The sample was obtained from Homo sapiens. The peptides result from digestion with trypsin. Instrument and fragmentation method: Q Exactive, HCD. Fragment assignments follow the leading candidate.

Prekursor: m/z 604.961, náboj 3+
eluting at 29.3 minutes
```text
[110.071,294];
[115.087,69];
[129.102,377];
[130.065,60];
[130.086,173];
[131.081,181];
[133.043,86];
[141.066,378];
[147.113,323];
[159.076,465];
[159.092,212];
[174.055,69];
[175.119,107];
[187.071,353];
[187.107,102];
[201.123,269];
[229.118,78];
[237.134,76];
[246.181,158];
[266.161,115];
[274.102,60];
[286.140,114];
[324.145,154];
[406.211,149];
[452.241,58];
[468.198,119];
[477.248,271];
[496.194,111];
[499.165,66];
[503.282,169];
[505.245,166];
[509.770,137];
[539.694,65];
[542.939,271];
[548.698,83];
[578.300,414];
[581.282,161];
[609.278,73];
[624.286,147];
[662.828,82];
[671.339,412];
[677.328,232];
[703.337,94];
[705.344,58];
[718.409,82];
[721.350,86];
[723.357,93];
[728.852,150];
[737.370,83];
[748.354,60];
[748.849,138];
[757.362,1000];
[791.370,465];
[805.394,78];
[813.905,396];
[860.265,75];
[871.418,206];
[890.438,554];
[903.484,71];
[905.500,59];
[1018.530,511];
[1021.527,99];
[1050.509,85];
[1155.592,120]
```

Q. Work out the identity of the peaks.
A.
- 110.071: H immonium
- 129.102: y1-H2O
- 130.086: y1-NH3
- 133.043: C(cam) immonium
- 147.113: y1
- 159.076: a2
- 159.092: W immonium
- 187.071: b2
- 201.123: internal DL-CO
- 229.118: internal DL
- 246.181: y2
- 266.161: internal HK
- 286.140: internal DLG
- 324.145: internal WH
- 406.211: y3
- 452.241: internal WHK
- 477.248: y4
- 496.194: internal GDWH
- 505.245: y13+++
- 509.770: y9++
- 542.939: y14+++
- 578.300: y10++
- 581.282: y15+++
- 662.828: y11-NH3++
- 671.339: y11++
- 677.328: y6
- 728.852: y12++
- 748.354: y13-H2O++
- 748.849: y13-NH3++
- 757.362: y13++
- 791.370: y7
- 805.394: y14-NH3++
- 813.905: y14++
- 871.418: y15++
- 890.438: y8
- 1018.530: y9
- 1155.592: y10

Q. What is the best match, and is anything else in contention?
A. ADLGDWHKVNAEAC[Carbamidomethyl]VK
Assignment confidence: 0.99